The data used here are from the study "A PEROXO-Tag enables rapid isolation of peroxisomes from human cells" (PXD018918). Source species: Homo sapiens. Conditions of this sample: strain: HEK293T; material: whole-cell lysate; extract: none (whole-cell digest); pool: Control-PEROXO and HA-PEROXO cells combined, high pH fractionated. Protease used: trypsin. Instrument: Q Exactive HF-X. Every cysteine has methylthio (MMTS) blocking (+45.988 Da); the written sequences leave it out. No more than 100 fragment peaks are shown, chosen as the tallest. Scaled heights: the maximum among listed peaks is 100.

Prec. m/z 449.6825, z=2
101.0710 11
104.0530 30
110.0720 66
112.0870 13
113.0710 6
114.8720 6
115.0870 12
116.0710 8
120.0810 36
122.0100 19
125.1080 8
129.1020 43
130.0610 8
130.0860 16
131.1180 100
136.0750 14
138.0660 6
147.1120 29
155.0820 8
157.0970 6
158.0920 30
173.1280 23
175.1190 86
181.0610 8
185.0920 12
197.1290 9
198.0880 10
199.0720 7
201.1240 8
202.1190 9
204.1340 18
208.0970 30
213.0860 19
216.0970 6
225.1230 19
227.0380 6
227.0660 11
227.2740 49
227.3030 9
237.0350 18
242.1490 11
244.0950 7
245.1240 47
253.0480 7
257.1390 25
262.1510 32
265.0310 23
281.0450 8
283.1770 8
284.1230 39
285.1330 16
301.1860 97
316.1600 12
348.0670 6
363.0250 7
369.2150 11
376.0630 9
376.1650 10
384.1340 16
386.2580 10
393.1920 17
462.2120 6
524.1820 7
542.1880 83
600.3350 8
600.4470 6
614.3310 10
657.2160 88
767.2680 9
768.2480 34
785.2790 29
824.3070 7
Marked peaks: 175.1190 = y1 +R; 262.1510 = y2 +S; 393.1920 = y3 +M; 542.1880 = y4 +C; 657.2160 = y5 +D; 785.2790 = y6 +Q; 242.1490 = b2 +LQ; 158.0920 = y1-NH3; 245.1240 = y2-NH3; 376.1650 = y3-NH3; 524.1820 = y4-H2O; 767.2680 = y6-H2O; 768.2480 = y6-NH3; 384.1340 = y6-H2O²⁺; 225.1230 = b2-NH3; 101.0710 = Imm-Q; 104.0530 = Imm-M; 112.0870 = Imm-R-NH3
Sequence: LQDCMSR, high
Formula: C33H59N11O12S3
Error: -0.3 ppm
Protein: Exosome complex component RRP43 (EXOSC8, Q96B26)
Position in protein: 248-254
Species: Homo sapiens
Measured neutral mass: 897.350 Da
Residues the ladder does not order: none